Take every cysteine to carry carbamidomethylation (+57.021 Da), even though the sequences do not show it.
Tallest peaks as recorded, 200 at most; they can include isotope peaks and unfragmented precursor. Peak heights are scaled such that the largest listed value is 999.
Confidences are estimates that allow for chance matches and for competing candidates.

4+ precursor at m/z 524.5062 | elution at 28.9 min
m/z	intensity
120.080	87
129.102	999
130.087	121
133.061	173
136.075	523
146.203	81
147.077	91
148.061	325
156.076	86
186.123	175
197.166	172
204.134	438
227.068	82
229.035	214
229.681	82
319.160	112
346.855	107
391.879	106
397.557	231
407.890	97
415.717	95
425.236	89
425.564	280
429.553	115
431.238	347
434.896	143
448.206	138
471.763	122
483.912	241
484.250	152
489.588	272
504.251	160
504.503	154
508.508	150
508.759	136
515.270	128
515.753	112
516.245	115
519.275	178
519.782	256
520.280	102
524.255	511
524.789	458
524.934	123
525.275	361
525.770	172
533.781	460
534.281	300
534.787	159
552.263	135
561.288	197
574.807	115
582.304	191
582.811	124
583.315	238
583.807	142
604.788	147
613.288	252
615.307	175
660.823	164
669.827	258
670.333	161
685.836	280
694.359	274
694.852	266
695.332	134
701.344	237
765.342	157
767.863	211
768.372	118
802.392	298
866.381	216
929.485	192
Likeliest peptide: KRGQTCVVHYTGM[+15.9949]LEDGK
Assignment confidence: 99%
Calculated monoisotopic mass: 2093.9986 Da
Precursor error: -1.4 ppm
Share of listed intensity explained: 38%
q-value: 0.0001
Precursor neutral mass: 2093.996 Da
Fragment annotation: y1-H2O 129.102; y1-NH3 130.087; imm. Y 136.075; y2-H2O 186.123; y2 204.134; y3 319.160; b7++ 415.717; y4 448.206; parent-CH4SO++++ 508.508; parent-CH4SO++++ isotope 508.759; b9++ 533.781; b9++ isotope 534.281; b9++ 2nd isotope 534.787; y5 561.288; b10++ 615.307; b12-NH3++ 685.836; y7-CH4SO 701.344; y7 765.342; b13++ 767.863; y8-CH4SO 802.392; y8 866.381; b8 929.485

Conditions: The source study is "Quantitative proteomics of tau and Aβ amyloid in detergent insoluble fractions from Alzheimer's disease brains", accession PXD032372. The sample under study is from Homo sapiens. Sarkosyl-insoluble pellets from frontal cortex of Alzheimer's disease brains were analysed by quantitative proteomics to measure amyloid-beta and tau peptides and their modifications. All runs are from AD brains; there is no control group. The protease here was Lys-N. Mass spectrometer Orbitrap Eclipse, fragmentation HCD.